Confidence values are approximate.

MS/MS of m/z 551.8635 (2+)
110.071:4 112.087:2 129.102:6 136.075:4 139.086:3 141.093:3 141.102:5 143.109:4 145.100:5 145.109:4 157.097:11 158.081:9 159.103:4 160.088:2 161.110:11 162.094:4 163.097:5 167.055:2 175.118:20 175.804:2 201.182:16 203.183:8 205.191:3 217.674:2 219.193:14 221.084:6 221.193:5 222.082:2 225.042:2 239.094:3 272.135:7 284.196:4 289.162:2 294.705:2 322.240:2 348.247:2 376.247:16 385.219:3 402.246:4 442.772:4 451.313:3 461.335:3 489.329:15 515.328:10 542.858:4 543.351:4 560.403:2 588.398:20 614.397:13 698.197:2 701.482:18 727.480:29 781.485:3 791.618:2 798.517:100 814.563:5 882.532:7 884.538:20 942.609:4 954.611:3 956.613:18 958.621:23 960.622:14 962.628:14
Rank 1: (+304.21)-ALVLLNR [confident]
Monoisotopic mass: 1101.7177 Da | Precursor error: -4.7 ppm | Explained intensity: 32% | Backbone bonds with an ion: 6 of 6 | Observed mass: 1101.712 Da | Stretches of unproven order: none
Interpreted peaks:
m/z 175.118: y1
m/z 289.162: y2
m/z 402.246: y3
m/z 515.328: y4
m/z 614.397: y5
m/z 727.480: y6
m/z 376.247: b1
m/z 489.329: b2
m/z 588.398: b3
m/z 701.482: b4
m/z 814.563: b5
m/z 272.135: y2-17
m/z 385.219: y3-17
m/z 348.247: a1
m/z 461.335: a2
m/z 560.403: a3
m/z 542.858: prec-18^2
m/z 543.351: prec-17^2
m/z 112.087: immonium R-17

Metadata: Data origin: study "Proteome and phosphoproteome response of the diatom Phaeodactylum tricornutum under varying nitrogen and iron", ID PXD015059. Taxon: Phaeodactylum tricornutum. Sample details: material: cells; fraction: fraction 4. Spectrometer: LTQ Orbitrap Velos.